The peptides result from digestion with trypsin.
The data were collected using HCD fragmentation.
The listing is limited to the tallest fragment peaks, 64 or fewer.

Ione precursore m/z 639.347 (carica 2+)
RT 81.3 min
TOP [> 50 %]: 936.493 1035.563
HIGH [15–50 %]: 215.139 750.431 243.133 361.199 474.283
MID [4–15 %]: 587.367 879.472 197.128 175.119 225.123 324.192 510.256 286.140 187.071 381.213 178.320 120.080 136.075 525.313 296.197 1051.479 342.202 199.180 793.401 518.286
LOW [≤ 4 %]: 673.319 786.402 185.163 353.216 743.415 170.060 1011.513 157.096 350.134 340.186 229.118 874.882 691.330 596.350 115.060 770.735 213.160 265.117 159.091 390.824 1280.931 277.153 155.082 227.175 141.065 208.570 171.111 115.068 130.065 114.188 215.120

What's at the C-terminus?
Arginine [R].

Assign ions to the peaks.
175.119 is y1, 361.199 is y2, 474.283 is y3, 587.367 is y4, 750.431 is y5, 879.472 is y6, 936.493 is y7, 1035.563 is y8, 518.286 is y8++, 243.133 is b2, 342.202 is b3, 691.330 is b6, 225.123 is b2-H2O, 324.192 is b3-H2O, 381.213 is b4-H2O, 510.256 is b5-H2O, 673.319 is b6-H2O, 786.402 is b7-H2O, 215.139 is a2, 157.096 is internal VG, 185.163 is internal LV-CO, 187.071 is internal GE, 199.180 is internal LL-CO, 213.160 is internal LV, 227.175 is internal LL, 277.153 is internal YL, 286.140 is internal VGE, 350.134 is internal GEY, 136.075 is imm. Y, 159.091 is imm. W

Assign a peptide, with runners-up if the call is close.
- ELVGEYLLWR 0.99

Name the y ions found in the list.
y1, y2, y3, y4, y5, y6, y7 and y8.